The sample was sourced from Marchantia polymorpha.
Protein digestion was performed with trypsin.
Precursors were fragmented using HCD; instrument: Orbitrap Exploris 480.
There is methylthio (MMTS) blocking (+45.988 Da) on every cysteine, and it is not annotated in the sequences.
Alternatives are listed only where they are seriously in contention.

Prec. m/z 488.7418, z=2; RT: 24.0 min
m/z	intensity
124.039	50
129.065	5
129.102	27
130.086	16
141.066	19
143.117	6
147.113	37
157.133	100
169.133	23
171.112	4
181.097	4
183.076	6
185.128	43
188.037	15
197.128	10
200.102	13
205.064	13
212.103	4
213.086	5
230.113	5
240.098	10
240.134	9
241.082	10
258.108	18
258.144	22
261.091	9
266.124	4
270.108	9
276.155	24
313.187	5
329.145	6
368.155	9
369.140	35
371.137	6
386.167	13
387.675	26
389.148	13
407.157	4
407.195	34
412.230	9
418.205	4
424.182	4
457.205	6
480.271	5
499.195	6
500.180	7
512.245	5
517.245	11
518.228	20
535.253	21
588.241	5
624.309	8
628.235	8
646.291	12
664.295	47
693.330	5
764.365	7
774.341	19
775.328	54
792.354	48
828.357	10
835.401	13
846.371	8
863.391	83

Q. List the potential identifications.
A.
* LAQEQMEK (99%)

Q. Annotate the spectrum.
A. {"y1-18": 129.10, "y1-17": 130.09, "y1": 147.11, "a2": 157.13, "b2": 185.13, "int(AQ)": 200.10, "int(QE-28)": 230.11, "int(QE-18)": 240.10, "int(QE)": 258.11, "y2-18": 258.14, "int(ME)": 261.09, "y2": 276.16, "b3": 313.19, "int(AQE)": 329.15, "int(QEQ-18)": 368.16, "int(EQM-18)": 371.14, "int(QEQ)": 386.17, "y6-18^2+": 387.68, "int(EQM)": 389.15, "y3": 407.20, "int(AQEQ)": 457.21, "y4-18": 517.25, "y4-17": 518.23, "y4": 535.25, "y5-18": 646.29, "y5": 664.30, "y6-18": 774.34, "y6-17": 775.33, "y6": 792.35, "y7-17": 846.37, "y7": 863.39}

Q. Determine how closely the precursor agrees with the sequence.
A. Calculation gives m/z 488.7420, hence an error of -0.5 ppm.